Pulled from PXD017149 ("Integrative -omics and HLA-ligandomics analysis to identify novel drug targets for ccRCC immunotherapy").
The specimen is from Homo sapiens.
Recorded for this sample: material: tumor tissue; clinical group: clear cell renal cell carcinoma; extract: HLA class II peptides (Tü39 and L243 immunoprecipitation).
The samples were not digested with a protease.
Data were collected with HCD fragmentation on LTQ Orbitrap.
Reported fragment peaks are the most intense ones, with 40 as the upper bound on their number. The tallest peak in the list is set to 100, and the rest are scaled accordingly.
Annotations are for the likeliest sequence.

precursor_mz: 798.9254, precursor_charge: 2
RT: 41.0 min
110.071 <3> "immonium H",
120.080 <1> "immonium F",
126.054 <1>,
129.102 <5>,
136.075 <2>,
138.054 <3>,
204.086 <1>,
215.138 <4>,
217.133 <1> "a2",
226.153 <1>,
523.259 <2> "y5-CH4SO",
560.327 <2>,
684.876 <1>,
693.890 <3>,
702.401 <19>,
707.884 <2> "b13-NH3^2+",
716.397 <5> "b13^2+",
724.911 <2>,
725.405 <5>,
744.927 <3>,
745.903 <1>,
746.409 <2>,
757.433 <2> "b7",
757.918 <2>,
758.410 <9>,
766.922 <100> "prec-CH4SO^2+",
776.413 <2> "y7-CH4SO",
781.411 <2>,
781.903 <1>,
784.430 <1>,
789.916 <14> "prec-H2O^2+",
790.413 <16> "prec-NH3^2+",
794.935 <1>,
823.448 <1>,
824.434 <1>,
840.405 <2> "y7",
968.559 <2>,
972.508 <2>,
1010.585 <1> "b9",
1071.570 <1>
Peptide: FPSIVGRPRHQGVM[+15.9949]
P(correct): 90%
Modifications: oxidation on M14
Chemical formula: C70H113N23O18S
Monoisotopic mass: 1595.8355 Da
Mass error: +0.5 ppm
Share of listed intensity explained: 65%
Cleavages seen: 3 of 13
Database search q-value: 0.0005
Order not shown by the fragments: F1-R7, P8-R9, H10-V13